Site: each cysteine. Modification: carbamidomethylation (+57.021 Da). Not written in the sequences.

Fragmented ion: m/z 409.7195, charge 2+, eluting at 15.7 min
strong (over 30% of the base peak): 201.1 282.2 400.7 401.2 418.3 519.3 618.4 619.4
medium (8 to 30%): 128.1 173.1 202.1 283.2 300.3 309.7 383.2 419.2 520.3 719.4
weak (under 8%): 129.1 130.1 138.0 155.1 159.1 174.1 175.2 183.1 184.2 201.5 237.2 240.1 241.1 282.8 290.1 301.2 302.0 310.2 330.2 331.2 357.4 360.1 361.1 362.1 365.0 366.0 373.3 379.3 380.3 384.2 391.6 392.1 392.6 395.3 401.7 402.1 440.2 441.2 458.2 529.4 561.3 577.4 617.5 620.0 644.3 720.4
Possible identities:
1. VTVTGADR, 0.99
Chemical formula: C33H59N11O13 | Calculated mass: 817.4294 Da | Matched intensity: 73% | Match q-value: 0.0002 | From protein: ACT domain-containing protein (AB1Y20_002612, A0AB34J9J7) | Protein's organism: Prymnesium parvum | Observed mass: 817.424 Da | Stretches of unproven order: none
Fragment assignments: 173.1 a(2), 175.2 y(1), 183.1 b(2)-H2O, 201.1 b(2), 282.2 b(3)-H2O, 290.1 y(2), 300.3 b(3), 309.7 y(6)²⁺, 373.3 a(4), 383.2 b(4)-H2O, 384.2 b(4)-H2O iso1, 400.7 precursor-H2O²⁺, 418.3 y(4), 419.2 y(4) iso1, 458.2 b(5), 519.3 y(5), 520.3 y(5) iso1, 618.4 y(6), 619.4 y(6) iso1, 719.4 y(7)

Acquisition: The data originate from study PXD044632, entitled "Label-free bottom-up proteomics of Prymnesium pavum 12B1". Organism: Prymnesium parvum. The sample: strain: 12B1; material: lyophilized cell pellet; extract: tryptic peptides (urea/SDS lysate). The proteins had been digested by trypsin. Instrument: Orbitrap Fusion (fragmentation by CID). Fragments were measured at unit resolution, so match them within 0.5 m/z.